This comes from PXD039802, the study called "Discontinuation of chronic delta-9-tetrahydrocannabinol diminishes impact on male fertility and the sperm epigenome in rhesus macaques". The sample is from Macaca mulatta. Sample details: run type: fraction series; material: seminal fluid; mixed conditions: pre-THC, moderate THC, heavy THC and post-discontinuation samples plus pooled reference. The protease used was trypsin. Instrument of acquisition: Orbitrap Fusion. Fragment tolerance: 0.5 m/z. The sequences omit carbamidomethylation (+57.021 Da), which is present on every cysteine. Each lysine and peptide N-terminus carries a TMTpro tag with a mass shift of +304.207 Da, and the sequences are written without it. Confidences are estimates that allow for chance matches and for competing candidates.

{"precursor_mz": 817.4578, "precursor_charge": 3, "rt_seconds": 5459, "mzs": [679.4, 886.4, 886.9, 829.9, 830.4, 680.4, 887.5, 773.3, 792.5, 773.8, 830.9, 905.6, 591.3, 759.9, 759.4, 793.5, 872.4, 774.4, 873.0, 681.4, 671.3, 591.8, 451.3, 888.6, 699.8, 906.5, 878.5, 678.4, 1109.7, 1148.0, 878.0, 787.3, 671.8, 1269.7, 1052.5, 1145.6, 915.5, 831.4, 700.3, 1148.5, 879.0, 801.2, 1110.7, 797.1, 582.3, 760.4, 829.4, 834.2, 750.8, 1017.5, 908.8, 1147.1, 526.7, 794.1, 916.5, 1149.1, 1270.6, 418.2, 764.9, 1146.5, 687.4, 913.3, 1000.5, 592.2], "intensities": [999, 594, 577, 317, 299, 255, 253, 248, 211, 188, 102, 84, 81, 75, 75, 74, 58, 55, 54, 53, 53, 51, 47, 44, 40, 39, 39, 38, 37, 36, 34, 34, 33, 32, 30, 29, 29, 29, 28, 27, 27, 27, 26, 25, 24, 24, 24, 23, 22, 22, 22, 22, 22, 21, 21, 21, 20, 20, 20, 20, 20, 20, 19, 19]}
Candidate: IIGVNNHECGFLLPMK (almost certain, 99%)
Mods: only the fixed ones
Theoretical neutral mass: 2449.3471 Da
Matched intensity: 55%
Precursor neutral mass: 2449.352 Da
Cleavage: one end was not made by the enzyme
Assignments:
m/z 418.2: b1
m/z 451.3: y1
m/z 582.3: y2
m/z 591.3: b8(2+)
m/z 671.3: b9(2+)
m/z 679.4: y3
m/z 680.4: y3 13C
m/z 687.4: b4
m/z 773.3: b11(2+)
m/z 792.5: y4
m/z 793.5: y4 13C
m/z 829.9: b12(2+)
m/z 886.4: b13(2+)
m/z 905.6: y5
m/z 906.5: y5 13C
m/z 915.5: b6
m/z 916.5: b6 13C
m/z 1109.7: y7
m/z 1110.7: y7 13C
m/z 1269.7: y8
m/z 1270.6: y8 13C